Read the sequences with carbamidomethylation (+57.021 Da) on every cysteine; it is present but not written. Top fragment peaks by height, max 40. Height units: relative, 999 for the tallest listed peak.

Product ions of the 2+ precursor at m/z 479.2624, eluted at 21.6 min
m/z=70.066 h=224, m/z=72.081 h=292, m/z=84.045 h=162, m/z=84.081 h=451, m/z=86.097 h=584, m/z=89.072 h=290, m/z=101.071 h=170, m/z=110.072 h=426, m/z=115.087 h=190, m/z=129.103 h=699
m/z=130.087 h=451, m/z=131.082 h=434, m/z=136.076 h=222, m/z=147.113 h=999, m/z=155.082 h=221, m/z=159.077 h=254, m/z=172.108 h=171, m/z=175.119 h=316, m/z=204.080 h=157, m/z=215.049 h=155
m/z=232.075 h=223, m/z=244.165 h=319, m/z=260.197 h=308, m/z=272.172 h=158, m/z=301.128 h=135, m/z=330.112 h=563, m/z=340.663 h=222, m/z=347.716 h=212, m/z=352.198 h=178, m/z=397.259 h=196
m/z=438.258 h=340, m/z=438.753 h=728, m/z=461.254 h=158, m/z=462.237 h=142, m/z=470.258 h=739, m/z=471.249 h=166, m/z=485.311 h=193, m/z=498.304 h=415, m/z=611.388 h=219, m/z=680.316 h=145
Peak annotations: 147.113 = y1 +K; 260.197 = y2 +I; 397.259 = y3 +H; 498.304 = y4 +T; 611.388 = y5 +I; 129.103 = y1-H2O; 130.087 = y1-NH3; 330.112 = b3-NH3; 680.316 = b6-H2O; 340.663 = b6-H2O 2+; 101.071 = a1; 172.108 = a2; 470.258 = precursor-H2O 2+; 352.198 = int ITH; 84.045 = Q-NH3 immonium; 84.081 = K-NH3 immonium; 86.097 = L/I immonium; 110.072 = H immonium
Candidate: QAM(+15.99)ITHIK
Assignment confidence: almost certain
Not ruled out: n/a
Mods: oxidation on M3; Elemental formula: C41H72N12O12S; Theoretical neutral mass: 956.5113 Da; Backbone bonds with an ion: 5 of 7; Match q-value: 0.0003; Protein's organism: Ectocarpus siliculosus; Residues the ladder does not order: Q1-M3

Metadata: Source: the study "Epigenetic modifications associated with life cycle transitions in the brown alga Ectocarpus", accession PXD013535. Sample species: Ectocarpus siliculosus. Conditions of this sample: strain: Ec32; material: histones from isolated nuclei; extract: acid-extracted histones, SDS-PAGE gel band, protease digest. Proteins were subjected to digestion with trypsin. Peptides were fragmented with HCD and the spectra were recorded on Q Exactive HF-X.